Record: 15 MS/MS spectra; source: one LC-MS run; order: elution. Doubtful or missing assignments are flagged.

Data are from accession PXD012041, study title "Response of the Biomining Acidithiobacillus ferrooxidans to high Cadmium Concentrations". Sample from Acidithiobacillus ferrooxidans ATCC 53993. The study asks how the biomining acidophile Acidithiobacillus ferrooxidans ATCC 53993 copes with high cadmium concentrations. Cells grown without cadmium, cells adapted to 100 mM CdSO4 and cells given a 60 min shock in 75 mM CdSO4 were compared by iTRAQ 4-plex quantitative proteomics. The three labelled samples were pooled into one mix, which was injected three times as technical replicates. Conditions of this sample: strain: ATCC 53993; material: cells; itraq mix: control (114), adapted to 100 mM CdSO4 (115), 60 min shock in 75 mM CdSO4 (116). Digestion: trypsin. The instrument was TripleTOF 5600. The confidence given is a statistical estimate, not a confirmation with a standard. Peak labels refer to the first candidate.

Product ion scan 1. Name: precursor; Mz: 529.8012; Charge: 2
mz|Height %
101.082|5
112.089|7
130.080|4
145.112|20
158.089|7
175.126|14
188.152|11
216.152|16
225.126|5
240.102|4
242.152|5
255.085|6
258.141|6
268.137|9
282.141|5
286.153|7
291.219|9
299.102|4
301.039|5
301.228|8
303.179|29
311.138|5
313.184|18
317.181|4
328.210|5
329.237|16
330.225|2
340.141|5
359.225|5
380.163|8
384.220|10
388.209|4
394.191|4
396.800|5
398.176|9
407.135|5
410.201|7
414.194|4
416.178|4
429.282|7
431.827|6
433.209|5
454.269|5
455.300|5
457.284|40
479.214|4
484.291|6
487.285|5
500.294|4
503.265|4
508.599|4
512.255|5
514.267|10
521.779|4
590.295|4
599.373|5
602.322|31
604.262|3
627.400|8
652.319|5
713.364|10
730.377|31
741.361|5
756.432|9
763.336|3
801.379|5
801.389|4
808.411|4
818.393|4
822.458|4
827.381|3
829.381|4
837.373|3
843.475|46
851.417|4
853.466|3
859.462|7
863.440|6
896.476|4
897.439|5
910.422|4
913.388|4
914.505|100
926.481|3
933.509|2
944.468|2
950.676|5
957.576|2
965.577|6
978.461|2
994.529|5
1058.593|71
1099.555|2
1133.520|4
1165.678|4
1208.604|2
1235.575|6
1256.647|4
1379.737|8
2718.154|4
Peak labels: 303.179: y2 +QR | 602.322: y5 +AVE | 730.377: y6 +Q | 843.475: y7 +L | 457.284: b3 +[+144.1021]-ALQ | 627.400: b5 +AV | 756.432: b6 +E | 158.089: y1-17 | 286.153: y2-17 | 514.267: y4-17 | 713.364: y6-17 | 188.152: a1 | 301.228: a2 | 313.184: int(LQA)
Best candidate: [+144.1021]-ALQAVEQR
Confidence in the match: 0.60
Precursor neutral mass: 1057.588 Da

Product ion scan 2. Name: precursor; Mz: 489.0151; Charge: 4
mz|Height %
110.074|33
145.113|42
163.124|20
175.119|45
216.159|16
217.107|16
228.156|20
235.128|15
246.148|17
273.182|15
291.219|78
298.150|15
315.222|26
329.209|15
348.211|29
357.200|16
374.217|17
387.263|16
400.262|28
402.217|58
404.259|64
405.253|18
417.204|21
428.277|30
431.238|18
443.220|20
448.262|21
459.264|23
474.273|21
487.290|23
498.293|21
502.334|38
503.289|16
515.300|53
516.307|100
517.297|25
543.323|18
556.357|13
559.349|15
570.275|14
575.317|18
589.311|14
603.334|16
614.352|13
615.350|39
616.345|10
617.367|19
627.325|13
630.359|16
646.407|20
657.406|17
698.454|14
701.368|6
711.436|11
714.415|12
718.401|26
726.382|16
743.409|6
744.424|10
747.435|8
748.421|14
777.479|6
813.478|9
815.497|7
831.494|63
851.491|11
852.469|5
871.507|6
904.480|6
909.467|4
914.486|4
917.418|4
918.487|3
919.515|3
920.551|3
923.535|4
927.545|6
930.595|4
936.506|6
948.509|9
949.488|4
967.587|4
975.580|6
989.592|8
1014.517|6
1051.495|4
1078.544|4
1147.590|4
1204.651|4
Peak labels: no assignments
Best candidate: none found
Precursor neutral mass: 1952.031 Da

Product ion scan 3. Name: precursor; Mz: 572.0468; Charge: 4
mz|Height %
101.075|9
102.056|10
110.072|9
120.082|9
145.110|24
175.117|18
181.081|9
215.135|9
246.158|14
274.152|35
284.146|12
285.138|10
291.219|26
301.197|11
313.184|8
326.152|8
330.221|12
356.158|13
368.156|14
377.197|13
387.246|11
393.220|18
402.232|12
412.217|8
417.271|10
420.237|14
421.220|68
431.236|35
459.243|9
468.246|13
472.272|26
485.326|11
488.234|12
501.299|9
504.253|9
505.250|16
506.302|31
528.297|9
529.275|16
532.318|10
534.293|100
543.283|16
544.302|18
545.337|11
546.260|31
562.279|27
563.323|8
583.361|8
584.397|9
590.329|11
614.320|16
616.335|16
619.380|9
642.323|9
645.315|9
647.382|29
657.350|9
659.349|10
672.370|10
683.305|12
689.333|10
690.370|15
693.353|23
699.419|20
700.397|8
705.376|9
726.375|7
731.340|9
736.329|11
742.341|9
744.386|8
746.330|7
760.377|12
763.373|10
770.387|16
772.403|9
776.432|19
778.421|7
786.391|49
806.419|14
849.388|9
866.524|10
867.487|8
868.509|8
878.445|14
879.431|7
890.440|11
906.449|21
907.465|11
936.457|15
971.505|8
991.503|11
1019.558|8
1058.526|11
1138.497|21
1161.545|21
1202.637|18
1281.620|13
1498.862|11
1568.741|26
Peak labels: no assignments
Best candidate: no reliable match
Precursor neutral mass: 2284.158 Da

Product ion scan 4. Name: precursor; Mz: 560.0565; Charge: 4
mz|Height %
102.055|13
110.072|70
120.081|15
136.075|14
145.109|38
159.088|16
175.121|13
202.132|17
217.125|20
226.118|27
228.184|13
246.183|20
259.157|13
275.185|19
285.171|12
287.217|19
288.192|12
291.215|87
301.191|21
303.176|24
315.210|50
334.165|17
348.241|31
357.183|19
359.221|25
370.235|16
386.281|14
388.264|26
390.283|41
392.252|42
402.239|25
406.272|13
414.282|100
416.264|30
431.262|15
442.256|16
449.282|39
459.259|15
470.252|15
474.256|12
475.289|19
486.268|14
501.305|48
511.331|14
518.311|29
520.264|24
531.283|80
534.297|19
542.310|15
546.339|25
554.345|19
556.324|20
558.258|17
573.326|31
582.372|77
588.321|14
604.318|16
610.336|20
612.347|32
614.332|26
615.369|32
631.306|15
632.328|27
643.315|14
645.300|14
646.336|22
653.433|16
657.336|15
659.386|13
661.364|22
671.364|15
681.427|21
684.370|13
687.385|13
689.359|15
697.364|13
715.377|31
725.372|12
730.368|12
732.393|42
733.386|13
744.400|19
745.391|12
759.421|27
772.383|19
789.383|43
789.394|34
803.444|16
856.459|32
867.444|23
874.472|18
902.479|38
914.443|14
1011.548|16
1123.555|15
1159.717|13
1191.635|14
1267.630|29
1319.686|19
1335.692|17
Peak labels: no assignments
Best candidate: no peptide assigned
Precursor neutral mass: 2236.197 Da

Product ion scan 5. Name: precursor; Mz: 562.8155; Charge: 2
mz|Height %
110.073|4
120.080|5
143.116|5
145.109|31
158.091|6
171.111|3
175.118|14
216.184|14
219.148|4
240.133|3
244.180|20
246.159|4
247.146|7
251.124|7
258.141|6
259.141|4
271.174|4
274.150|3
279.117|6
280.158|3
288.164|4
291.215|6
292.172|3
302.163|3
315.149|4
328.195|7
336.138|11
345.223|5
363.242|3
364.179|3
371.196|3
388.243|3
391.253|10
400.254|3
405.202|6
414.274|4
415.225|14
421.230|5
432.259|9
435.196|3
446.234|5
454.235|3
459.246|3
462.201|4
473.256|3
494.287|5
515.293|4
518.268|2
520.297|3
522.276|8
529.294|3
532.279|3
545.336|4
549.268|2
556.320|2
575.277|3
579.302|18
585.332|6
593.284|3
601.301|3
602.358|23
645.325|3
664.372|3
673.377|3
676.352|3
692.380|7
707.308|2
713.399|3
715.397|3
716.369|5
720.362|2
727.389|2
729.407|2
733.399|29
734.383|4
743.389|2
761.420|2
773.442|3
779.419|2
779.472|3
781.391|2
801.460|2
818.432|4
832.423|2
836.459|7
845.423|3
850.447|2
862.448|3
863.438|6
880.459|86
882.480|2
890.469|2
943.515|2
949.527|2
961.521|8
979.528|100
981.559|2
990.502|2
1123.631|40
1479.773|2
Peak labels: 175.118: y1 +R | 345.223: y3 +IG | 432.259: y4 +S | 274.150: b1 +[+144.1021]-E | 158.091: y1-17 | 328.195: y3-17 | 415.225: y4-17 | 515.293: y5-64 | 676.352: b3-17 | 246.159: a1 | 145.109: cleaved tag
Best candidate: [+144.1021]-EK[+144.1021]M[+15.9949]SIGR
Confidence in the match: 0.75
Precursor neutral mass: 1123.616 Da
Probably mixed in: [+144.1021]-VFMGISGLR (2+), giving 545.336: y5 | 579.302: b4 | 602.358: y6 | 733.399: y7 | 779.419: b6 | 949.527: b8

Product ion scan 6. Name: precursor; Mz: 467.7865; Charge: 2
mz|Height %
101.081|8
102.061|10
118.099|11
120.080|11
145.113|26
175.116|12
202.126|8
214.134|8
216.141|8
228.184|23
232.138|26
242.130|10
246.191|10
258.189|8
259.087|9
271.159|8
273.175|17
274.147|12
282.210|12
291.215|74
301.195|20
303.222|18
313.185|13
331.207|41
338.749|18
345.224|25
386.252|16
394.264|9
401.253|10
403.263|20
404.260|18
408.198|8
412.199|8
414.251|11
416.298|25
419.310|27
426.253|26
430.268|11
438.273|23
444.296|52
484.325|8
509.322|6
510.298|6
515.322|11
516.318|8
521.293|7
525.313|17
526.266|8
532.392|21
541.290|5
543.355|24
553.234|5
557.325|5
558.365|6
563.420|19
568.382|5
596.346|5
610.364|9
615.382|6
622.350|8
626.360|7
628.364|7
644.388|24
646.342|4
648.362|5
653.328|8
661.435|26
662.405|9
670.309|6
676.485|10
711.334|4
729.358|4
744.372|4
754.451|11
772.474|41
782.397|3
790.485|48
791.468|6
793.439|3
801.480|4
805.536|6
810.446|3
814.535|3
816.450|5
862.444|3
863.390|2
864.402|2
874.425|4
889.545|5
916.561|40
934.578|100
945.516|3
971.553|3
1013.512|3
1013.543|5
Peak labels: 175.116: y1 +R | 345.224: y3 +AV | 444.296: y4 +V | 515.322: y5 +A | 662.405: y6 +F | 214.134: y4-17^2+ | 120.080: imm(F)
Best candidate: [+144.1021]-QFAVAVR
Confidence in the match: 0.45
Precursor neutral mass: 933.558 Da

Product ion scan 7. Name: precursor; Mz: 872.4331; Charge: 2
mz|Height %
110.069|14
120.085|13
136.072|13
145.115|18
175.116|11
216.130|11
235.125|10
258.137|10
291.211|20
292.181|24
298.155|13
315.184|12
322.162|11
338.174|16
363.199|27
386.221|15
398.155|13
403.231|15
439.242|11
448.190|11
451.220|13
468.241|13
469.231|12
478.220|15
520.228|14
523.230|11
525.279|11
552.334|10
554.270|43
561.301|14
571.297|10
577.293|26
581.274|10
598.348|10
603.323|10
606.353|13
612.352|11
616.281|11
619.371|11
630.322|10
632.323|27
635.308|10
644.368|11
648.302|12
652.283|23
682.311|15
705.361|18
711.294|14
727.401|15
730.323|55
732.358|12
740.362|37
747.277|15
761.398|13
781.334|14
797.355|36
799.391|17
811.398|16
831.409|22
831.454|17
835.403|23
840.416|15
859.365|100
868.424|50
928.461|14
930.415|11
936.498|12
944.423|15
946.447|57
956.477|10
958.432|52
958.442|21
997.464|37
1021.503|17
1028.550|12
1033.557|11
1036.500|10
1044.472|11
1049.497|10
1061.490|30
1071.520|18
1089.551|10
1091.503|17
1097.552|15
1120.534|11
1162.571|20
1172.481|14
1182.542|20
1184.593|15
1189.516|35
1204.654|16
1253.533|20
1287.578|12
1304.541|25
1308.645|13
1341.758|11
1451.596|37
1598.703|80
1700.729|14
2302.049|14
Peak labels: no assignments
Best candidate: not identified
Precursor neutral mass: 1742.852 Da

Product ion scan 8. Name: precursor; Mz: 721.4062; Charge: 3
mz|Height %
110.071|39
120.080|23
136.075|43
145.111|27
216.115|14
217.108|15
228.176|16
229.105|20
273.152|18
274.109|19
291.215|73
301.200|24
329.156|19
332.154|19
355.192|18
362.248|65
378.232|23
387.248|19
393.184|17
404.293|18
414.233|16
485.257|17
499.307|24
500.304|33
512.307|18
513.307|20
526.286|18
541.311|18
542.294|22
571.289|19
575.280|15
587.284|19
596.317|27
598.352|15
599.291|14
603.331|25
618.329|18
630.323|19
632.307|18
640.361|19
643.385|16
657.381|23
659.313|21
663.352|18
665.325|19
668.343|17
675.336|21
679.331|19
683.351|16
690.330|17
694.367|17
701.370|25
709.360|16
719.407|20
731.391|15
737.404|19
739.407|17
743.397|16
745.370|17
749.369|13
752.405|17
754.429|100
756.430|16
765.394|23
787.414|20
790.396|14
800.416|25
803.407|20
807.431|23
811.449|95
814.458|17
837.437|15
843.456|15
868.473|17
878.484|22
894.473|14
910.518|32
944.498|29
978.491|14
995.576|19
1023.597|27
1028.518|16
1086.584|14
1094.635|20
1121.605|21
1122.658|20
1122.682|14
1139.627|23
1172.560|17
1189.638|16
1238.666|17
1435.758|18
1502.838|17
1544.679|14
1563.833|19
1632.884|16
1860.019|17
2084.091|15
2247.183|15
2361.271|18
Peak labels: no assignments
Best candidate: unknown
Precursor neutral mass: 2161.197 Da

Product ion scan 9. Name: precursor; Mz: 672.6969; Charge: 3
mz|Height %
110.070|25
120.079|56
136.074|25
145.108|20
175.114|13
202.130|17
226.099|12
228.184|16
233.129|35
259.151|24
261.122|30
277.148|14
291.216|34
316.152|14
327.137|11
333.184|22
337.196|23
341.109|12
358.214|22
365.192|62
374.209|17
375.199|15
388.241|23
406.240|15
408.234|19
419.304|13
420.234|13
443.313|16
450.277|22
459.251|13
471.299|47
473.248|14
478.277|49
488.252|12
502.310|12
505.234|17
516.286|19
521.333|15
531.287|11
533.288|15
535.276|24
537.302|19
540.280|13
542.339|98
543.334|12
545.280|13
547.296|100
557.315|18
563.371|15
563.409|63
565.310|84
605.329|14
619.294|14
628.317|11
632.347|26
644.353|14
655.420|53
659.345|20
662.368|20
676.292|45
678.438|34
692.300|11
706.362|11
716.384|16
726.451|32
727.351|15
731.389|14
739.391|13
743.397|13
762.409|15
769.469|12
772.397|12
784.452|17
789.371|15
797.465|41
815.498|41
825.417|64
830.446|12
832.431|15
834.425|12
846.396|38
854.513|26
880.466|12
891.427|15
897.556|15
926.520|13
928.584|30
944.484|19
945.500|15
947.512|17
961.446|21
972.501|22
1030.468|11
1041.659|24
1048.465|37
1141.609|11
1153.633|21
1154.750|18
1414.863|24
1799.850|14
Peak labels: no assignments
Best candidate: unknown
Precursor neutral mass: 2015.069 Da
A peptide near this m/z would explain some peaks: [+144.1021]-GYLSPYFVNNQDK[+144.1021]M[+15.9949]VAELENPYILLHDK[+144.1021]K[+144.1021] (6+), giving 291.216: y1 | 365.192: b2 | 478.277: b3 | 563.409: y2 | 565.310: b4 | 662.368: b5 | 678.438: y3 | 815.498: y4 | 928.584: y5 | 972.501: b7 | 1041.659: y6 | 1154.750: y7 | 1414.863: y9

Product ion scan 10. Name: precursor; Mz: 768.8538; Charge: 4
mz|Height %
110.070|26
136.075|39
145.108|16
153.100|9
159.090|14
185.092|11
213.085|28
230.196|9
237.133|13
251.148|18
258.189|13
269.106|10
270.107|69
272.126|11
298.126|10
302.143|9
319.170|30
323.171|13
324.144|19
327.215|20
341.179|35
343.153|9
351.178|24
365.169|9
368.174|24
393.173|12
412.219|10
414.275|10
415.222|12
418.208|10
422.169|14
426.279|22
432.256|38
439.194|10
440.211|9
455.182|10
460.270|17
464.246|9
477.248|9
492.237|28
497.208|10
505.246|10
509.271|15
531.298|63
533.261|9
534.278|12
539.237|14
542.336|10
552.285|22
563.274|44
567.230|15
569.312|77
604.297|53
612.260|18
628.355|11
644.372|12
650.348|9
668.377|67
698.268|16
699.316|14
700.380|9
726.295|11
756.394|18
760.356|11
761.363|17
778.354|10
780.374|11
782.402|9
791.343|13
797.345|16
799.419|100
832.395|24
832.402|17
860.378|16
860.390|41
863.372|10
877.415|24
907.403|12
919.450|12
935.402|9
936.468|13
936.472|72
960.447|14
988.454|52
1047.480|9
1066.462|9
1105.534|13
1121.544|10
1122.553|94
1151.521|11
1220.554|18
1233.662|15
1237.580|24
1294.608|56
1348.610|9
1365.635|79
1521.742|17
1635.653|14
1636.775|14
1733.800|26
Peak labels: no assignments
Best candidate: unassigned
Precursor neutral mass: 3071.386 Da

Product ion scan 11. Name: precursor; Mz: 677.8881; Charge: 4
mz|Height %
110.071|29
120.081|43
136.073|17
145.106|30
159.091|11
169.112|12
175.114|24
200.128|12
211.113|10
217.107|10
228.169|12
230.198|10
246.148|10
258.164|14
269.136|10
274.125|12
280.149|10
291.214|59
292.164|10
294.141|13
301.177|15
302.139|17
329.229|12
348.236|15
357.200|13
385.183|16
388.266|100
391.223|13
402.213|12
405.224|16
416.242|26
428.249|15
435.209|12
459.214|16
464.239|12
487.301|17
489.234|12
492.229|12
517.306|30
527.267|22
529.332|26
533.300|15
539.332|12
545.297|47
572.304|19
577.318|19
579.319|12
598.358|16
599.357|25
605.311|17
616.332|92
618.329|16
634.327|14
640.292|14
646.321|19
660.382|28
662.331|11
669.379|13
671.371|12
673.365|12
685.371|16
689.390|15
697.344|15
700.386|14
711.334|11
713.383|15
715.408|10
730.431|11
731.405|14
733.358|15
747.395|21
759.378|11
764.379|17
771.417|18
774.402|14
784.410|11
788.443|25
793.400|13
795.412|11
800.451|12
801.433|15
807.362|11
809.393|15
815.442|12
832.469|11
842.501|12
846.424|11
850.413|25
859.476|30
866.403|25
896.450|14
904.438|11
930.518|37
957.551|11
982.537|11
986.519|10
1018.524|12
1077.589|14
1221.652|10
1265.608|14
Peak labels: no assignments
Best candidate: unknown
Precursor neutral mass: 2707.523 Da

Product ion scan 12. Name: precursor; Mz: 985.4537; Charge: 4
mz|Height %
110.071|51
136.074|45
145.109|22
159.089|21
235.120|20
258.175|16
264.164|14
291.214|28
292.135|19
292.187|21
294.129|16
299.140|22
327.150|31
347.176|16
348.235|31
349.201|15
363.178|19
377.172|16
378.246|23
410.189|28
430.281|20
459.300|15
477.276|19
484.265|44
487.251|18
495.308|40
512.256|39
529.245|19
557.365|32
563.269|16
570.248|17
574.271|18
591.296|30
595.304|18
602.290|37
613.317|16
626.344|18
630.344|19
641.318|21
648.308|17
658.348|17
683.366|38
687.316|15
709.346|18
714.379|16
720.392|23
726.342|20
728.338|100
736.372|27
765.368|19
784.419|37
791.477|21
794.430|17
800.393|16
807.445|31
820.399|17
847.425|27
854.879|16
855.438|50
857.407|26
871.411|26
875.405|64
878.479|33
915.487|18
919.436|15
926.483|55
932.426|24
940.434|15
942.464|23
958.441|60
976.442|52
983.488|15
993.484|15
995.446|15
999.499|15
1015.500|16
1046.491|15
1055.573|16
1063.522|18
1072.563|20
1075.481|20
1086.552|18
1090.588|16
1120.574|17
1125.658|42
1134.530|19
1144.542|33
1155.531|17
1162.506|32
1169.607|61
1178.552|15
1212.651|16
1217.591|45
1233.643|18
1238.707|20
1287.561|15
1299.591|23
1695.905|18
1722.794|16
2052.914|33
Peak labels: no assignments
Best candidate: not identified
Precursor neutral mass: 3937.786 Da

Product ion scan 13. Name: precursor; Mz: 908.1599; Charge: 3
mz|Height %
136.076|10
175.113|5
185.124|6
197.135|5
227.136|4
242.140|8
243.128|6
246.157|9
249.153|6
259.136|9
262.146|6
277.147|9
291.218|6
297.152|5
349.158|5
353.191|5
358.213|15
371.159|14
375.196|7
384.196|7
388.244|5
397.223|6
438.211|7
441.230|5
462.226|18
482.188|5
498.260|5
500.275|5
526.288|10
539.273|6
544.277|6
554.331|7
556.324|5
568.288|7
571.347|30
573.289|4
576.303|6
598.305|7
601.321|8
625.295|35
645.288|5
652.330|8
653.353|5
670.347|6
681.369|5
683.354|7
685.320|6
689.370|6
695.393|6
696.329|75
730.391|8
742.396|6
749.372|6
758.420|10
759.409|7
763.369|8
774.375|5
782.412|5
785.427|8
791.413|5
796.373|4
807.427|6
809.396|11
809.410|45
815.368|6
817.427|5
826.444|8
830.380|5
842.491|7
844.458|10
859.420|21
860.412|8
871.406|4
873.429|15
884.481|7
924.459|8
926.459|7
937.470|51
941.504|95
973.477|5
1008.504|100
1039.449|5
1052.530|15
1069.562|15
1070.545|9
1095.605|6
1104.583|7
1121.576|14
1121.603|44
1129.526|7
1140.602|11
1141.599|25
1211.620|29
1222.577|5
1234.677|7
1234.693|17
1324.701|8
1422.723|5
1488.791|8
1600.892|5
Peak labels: no assignments
Best candidate: none found
Precursor neutral mass: 2721.458 Da

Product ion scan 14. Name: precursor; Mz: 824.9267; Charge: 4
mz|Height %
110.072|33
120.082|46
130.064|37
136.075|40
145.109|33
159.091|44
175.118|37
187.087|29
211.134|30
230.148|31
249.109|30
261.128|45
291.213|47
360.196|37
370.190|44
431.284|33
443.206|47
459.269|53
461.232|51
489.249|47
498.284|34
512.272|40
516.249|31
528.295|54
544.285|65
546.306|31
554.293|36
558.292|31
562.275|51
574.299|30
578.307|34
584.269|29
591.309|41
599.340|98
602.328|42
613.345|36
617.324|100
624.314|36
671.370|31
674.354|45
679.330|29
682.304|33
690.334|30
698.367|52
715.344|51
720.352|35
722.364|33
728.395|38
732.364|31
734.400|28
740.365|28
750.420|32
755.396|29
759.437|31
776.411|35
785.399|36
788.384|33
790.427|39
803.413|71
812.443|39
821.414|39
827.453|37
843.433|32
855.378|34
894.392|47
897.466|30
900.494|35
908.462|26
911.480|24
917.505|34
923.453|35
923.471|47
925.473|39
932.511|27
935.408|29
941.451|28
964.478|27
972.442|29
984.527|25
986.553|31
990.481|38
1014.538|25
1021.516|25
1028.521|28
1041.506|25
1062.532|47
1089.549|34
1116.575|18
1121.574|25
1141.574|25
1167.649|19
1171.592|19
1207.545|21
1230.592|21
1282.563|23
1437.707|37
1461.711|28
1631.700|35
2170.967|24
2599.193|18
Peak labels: no assignments
Best candidate: unidentified
Precursor neutral mass: 3295.678 Da

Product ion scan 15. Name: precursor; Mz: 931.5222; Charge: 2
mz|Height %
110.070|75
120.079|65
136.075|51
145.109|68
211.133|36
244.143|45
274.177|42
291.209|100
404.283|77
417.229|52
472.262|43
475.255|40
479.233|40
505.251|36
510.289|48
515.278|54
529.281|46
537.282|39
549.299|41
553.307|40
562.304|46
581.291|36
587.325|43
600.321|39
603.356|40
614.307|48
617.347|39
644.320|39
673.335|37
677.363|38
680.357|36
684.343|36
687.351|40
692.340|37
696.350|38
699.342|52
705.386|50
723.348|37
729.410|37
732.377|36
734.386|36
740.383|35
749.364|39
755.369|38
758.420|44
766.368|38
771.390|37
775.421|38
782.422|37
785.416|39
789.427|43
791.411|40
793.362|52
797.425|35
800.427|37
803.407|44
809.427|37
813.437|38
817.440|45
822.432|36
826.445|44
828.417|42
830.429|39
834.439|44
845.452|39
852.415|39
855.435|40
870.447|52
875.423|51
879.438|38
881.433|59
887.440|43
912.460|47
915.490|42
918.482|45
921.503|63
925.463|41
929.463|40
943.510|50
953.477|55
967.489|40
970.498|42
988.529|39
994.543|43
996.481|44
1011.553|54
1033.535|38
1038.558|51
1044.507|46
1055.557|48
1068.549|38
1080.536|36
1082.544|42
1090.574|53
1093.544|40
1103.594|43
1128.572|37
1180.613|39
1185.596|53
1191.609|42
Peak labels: no assignments
Best candidate: no confident match
Precursor neutral mass: 1861.030 Da